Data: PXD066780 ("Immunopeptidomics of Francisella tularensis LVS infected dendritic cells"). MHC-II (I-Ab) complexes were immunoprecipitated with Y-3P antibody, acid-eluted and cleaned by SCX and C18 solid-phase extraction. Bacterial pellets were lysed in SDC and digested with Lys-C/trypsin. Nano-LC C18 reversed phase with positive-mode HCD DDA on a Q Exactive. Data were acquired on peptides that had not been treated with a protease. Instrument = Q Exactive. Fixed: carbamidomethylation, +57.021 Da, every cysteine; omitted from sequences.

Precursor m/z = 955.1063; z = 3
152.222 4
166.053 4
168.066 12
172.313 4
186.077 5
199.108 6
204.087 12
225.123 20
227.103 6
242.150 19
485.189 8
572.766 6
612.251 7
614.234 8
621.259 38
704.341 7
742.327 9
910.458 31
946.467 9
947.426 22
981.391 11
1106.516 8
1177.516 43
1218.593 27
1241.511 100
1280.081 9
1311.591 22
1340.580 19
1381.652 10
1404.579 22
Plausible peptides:
#1 LQPEEEEKYTVIYPYTARDQDEM[Oxidation] [60%]
Peak assignments: 1241.511 (y10) | 1177.516 (y10-CH4SO) | 621.259 (y10 2+) | 1218.593 (b20-H2O 2+) | 1404.579 (y11) | 1311.591 (y21 2+) | 225.123 (b2-NH3) | 242.150 (b2) | 1340.580 (y11-CH4SO) | 981.391 (y8) | 742.327 (internal PEEEEK) | 485.189 (internal PEEE) | 614.234 (internal PEEEE) | 704.341 (internal PYTARD) | 612.251 (y10-H2O 2+) | 227.103 (internal PE) | 199.108 (internal PE-CO) | 166.053 (y1)